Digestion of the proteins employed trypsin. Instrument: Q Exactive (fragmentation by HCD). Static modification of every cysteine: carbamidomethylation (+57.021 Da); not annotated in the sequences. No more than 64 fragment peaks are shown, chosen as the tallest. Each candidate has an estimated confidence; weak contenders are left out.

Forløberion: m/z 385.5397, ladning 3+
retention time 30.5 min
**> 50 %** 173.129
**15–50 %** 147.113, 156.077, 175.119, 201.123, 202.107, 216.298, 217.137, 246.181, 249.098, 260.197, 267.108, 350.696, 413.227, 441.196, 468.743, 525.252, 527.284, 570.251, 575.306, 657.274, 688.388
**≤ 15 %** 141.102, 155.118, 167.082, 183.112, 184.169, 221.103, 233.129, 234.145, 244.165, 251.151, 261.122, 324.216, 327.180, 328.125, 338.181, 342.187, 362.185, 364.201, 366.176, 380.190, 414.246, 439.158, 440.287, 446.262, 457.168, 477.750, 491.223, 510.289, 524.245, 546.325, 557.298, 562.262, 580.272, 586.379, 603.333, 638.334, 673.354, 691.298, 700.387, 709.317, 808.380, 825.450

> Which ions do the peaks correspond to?
y1 147.113
a2 173.129
b2-H2O 183.112
b2 201.123
y2 246.181
int. EHL-H2O 362.185
int. VEH 366.176
int. EHL 380.190
y7^2 413.227
y4 446.262
y8-H2O^2 468.743
y8^2 477.750
y9^2 527.284
y5-H2O 557.298
y5 575.306
y6 688.388
y7 825.450

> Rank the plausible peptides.
TVEHLEAEVK
Estimated probability: 0.99

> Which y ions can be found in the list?
y1, y2, y4, y5, y6, y7, y8 and y9.